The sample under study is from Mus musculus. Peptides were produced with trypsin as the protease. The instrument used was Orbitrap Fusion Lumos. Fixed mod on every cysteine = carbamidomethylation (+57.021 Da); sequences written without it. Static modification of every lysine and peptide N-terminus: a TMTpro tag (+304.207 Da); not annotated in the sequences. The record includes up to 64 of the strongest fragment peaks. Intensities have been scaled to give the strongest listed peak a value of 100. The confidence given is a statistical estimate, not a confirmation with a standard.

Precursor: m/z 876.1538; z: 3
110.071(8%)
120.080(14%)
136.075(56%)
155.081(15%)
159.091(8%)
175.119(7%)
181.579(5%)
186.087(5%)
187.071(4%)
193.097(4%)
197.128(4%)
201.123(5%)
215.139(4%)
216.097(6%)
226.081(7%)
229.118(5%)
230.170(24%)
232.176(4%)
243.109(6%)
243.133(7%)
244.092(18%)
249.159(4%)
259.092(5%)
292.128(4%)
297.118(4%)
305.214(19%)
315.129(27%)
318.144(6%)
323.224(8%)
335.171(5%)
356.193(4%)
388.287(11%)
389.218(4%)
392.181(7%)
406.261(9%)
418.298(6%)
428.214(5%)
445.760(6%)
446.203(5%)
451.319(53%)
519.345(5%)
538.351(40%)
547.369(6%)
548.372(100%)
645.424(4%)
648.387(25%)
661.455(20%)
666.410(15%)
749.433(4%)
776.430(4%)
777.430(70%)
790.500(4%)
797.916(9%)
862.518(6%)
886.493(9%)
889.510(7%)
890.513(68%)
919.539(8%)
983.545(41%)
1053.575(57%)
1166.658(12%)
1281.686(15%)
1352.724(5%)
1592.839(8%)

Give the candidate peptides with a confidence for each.
TLEELYLDANQIEELPK, 0.99

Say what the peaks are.
ion	m/z
y1	451.319
y2	548.372
y3	661.455
y4	790.500
y5	919.539
b1	406.261
b2	519.345
b3	648.387
b4	777.430
b5	890.513
b6	1053.575
b7	1166.658
b8	1281.686
b9	1352.724
a4	749.433
a5	862.518
int. AN	186.087
int. DA	187.071
int. LD-CO	201.123
int. LE-CO	215.139
int. LD	229.118
int. NQ	243.109
int. LE	243.133
int. EE	259.092
int. NQI	356.193
int. YLD	392.181
immonium Y	136.075
intact tag	305.214